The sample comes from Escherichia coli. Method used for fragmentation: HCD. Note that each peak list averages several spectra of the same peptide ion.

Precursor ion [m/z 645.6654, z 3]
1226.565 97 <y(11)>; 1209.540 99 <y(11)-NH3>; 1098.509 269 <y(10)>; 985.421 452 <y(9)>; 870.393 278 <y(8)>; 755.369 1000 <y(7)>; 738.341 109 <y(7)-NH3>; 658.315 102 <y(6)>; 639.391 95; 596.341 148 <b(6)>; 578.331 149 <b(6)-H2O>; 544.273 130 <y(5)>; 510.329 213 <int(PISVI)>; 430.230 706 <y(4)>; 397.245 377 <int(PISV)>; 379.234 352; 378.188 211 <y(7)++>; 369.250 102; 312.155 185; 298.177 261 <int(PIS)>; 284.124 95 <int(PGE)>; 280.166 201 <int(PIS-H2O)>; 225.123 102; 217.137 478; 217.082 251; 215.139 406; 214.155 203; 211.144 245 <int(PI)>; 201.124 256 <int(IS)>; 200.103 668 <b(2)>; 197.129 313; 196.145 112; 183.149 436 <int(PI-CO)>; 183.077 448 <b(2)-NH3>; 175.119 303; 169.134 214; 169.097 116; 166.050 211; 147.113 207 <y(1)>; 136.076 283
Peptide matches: {"AQPISVIQIDDPNNPGEK": 0.99}
Mods: none; Calculated mass: 1933.9745 Da; Share of listed intensity explained: 66%; Protein match: Uncharacterized protein YebY (yebY, P64506)